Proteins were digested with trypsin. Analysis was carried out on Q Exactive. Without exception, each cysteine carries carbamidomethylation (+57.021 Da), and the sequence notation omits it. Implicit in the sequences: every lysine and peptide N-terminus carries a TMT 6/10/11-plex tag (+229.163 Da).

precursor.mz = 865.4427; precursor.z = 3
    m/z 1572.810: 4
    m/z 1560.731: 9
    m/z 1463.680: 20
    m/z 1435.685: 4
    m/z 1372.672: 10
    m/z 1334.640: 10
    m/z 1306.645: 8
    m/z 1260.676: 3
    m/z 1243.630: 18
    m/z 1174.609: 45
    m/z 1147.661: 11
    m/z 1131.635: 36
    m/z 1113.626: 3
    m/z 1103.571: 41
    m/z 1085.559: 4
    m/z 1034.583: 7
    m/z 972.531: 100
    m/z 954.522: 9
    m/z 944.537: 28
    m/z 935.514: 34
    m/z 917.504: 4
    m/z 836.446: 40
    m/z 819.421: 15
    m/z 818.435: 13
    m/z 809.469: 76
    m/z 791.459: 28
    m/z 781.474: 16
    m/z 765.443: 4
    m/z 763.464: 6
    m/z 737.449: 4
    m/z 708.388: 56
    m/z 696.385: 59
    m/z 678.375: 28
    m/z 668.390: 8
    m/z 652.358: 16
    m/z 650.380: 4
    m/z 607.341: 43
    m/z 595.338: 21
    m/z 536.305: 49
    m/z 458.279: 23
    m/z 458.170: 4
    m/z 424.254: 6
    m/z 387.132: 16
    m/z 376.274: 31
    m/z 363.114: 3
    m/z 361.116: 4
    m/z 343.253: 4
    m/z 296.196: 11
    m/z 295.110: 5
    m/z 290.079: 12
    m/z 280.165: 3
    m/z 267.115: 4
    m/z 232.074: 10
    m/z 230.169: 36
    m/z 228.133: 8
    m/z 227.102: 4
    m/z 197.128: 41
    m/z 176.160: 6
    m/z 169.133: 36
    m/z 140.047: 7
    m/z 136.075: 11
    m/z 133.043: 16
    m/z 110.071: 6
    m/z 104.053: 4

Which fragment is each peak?
104.05 is M immonium | 110.07 is H immonium | 133.04 is C(cam) immonium | 136.08 is Y immonium | 169.13 is int(PV-CO) | 197.13 is int(PV) | 227.10 is int(EP) | 228.13 is int(VQ) | 230.17 is cleaved tag | 232.07 is int(AC) | 267.12 is int(YM-CO) | 290.08 is int(CE) | 295.11 is int(YM) | 296.20 is int(PVV) | 343.25 is b1 | 361.12 is int(ACE) | 363.11 is int(MAC) | 376.27 is y1 | 387.13 is int(CEP) | 424.25 is int(PVVQ) | 458.17 is int(ACEP) | 458.28 is b2 | 536.31 is y2 | 595.34 is b3 | 607.34 is y3 | 668.39 is a4 | 678.38 is b4-H2O | 696.39 is b4 | 708.39 is y4 | 781.47 is a5 | 791.46 is b5-H2O | 809.47 is b5 | 818.44 is y5-H2O | 819.42 is y5-NH3 | 836.45 is y5 | 917.50 is y6-H2O | 935.51 is y6 | 944.54 is a6 | 954.52 is b6-H2O | 972.53 is b6 | 1034.58 is y7 | 1085.56 is b7-H2O | 1103.57 is b7 | 1113.63 is y8-H2O | 1131.64 is y8 | 1174.61 is b8 | 1260.68 is y9 | 1306.65 is a9 | 1334.64 is b9 | 1435.69 is a10 | 1463.68 is b10 | 1560.73 is b11

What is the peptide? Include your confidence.
IDHTLYMACEPVVQTACK
Estimated confidence: firm, 99%

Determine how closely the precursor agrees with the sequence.
A theoretical m/z of 865.4442 puts the error at -1.8 ppm.

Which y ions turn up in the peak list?
y1, y2, y3, y4, y5, y6, y7, y8 and y9.